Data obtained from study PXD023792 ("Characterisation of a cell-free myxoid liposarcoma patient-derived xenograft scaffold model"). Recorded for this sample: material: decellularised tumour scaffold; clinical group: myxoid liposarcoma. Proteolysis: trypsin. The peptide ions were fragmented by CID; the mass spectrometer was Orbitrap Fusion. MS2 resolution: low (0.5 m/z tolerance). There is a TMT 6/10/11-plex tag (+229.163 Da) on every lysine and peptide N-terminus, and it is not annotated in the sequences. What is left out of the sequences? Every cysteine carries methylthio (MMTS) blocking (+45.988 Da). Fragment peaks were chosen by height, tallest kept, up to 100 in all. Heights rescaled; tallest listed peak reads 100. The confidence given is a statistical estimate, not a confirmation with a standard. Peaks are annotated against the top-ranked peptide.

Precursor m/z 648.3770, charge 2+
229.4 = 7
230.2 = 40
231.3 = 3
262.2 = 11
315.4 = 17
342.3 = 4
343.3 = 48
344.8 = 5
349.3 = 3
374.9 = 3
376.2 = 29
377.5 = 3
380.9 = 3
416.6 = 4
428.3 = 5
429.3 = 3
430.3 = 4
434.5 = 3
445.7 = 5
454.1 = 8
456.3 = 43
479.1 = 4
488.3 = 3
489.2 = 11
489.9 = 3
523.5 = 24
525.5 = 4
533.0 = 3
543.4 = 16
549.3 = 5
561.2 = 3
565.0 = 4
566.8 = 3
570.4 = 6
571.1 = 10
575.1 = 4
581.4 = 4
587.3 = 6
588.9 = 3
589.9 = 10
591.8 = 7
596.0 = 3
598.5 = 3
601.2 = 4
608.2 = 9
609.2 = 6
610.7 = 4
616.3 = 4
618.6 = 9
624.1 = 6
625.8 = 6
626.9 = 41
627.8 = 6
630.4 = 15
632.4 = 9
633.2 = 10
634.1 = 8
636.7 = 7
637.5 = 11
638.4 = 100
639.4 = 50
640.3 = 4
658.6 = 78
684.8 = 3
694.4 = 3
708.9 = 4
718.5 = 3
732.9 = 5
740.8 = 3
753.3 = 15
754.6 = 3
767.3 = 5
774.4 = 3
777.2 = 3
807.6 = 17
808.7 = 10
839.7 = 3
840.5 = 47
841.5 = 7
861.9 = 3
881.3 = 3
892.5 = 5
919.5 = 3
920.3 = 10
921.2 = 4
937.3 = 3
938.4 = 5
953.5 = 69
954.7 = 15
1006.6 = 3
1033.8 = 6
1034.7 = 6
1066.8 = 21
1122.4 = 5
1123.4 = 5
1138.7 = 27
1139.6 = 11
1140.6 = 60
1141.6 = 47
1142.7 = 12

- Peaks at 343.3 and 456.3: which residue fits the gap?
  The peaks are 113.0 apart, matching leucine or isoleucine (L/I) with residue mass 113.1.

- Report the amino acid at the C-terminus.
  Lysine [K].

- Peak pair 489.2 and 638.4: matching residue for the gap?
  Peak-to-peak difference 149.2; matches cysteine (C) with methylthio (MMTS) blocking, residue mass 149.0.

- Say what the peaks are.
  315.4 → a1
343.3 → b1
376.2 → y1
428.3 → a2
456.3 → b2
489.2 → y2
525.5 → b3-H2O
543.4 → b3
630.4 → a4
638.4 → y3
658.6 → b4
753.3 → y4
807.6 → b5
808.7 → b5 iso1
840.5 → y5
841.5 → y5 iso1
920.3 → b6
921.2 → b6 iso1
953.5 → y6

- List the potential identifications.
  1) LLSDCLK (0.98)

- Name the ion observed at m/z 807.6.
  Ion b5 is the peak at m/z 807.6: the first 5 residues (LLSDC), charge 1+.

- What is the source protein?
  Serine/threonine-protein kinase A-Raf (ARAF, P10398), residues 545 to 551.

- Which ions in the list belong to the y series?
  y1, y2, y3, y4, y5 and y6.